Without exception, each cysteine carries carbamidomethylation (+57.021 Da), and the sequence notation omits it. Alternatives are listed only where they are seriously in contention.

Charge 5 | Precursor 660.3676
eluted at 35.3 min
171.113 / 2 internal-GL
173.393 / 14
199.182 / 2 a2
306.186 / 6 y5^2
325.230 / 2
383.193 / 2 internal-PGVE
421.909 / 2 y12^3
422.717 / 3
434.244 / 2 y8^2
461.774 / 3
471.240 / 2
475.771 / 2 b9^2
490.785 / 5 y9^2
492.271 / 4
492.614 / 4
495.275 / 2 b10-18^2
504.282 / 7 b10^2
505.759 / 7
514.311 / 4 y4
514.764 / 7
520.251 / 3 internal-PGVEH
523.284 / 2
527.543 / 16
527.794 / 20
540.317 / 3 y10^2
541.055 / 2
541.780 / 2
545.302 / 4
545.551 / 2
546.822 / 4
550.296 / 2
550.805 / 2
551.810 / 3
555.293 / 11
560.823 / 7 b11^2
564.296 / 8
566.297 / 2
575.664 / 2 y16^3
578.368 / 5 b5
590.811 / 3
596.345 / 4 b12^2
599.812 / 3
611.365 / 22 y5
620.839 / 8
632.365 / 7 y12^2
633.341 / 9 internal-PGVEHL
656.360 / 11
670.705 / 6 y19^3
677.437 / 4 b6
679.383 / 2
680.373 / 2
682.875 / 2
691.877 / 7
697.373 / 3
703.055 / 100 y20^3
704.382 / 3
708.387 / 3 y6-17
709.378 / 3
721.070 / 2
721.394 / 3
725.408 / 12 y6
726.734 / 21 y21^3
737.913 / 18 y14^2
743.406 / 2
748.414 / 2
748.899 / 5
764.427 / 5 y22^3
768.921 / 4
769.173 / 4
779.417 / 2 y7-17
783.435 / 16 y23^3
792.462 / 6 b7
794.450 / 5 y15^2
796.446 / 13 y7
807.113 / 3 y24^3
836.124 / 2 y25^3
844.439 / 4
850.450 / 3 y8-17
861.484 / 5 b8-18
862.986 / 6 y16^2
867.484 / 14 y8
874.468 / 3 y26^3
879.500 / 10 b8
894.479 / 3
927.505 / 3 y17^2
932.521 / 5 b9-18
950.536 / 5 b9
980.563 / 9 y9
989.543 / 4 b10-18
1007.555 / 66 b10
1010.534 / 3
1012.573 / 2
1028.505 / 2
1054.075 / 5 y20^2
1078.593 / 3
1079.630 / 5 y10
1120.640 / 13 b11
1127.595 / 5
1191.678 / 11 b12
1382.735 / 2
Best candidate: LLTHLVDSAGLAPGVEHLPNPSVIAANPPNRK
Certainty: 0.99
Mods: none; Chemical formula: C147H241N43O43; Calculated monoisotopic mass: 3296.7993 Da; Error: +0.7 ppm; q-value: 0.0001; Species: Ferrimicrobium acidiphilum; Precursor neutral mass: 3296.802 Da; Order taken from the database: L1-L5, G14-V15, P19-N20, P21-S22, P29-K32

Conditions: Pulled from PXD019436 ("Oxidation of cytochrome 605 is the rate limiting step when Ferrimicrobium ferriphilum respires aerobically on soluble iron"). This sample is of Ferrimicrobium acidiphilum DSM 19497 origin. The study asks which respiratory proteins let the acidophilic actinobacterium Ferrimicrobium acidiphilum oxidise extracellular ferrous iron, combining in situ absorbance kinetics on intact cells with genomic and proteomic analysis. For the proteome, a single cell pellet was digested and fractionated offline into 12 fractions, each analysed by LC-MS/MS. Sample details: run type: fraction series; strain: DSM 19497; material: cells; fraction: basic reverse phase fraction 04. Peptides were produced with trypsin as the protease. Fragmentation: HCD; instrument: Orbitrap Fusion.